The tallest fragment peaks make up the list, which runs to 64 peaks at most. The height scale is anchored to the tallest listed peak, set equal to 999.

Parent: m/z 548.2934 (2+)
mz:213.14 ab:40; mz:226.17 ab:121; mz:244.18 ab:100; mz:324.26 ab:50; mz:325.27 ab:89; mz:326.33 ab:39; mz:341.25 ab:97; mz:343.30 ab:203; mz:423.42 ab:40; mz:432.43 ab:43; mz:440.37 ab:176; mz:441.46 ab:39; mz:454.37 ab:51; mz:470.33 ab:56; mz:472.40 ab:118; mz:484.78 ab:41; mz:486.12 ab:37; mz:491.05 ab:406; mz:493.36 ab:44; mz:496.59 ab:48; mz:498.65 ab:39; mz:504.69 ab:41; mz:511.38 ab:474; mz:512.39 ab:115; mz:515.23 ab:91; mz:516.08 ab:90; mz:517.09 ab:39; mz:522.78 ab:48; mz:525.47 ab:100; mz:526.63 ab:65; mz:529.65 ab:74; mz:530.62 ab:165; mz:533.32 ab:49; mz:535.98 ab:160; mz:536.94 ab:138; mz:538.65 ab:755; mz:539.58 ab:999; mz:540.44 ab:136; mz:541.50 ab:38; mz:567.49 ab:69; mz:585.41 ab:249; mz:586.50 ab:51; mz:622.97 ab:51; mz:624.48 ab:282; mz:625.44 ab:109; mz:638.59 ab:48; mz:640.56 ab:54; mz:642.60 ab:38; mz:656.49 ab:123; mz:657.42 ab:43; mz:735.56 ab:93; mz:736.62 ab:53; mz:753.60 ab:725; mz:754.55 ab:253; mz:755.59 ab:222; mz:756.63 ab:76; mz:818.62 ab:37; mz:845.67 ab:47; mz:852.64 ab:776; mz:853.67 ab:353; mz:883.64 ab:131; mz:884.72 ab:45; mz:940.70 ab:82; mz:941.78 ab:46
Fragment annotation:
213.14  y2
226.17  b2-18
244.18  b2
324.26  y3-17
325.27  b3-18
341.25  y3
343.30  b3
423.42  y4-17
440.37  y4
441.46  y4 iso1
454.37  b4-18
472.40  b4
491.05  y9^2+
493.36  y5-18
511.38  y5
512.39  y5 iso1
539.58  precursor-18^2+
567.49  b5-18
585.41  b5
586.50  b5 iso1
624.48  y6
625.44  y6 iso1
638.59  b6-18
656.49  b6
657.42  b6 iso1
735.56  y7-18
736.62  y7-18 iso1
753.60  y7
754.55  y7 iso1
755.59  b7
756.63  b7 iso1
852.64  y8
853.67  y8 iso1
883.64  b8
884.72  b8 iso1
940.70  b9
941.78  b9 iso1
Peptide: DKVEIAVQGH, probability 99%
PTMs: none; Monoisotopic mass: 1094.5720 Da; Mass error: +0.2 ppm; Bonds covered: 9 of 9; Residues whose order the peaks leave open: none

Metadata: The sample originates from Selaginella moellendorffii. Sample details: run type: fraction series; material: green tissue; extract: native protein extract, size exclusion chromatography; fraction: SEC fraction 26. Proteins were cut into peptides with trypsin. MS used: Orbitrap Fusion Lumos. Low-resolution MS/MS; allow 0.5 m/z on fragment masses.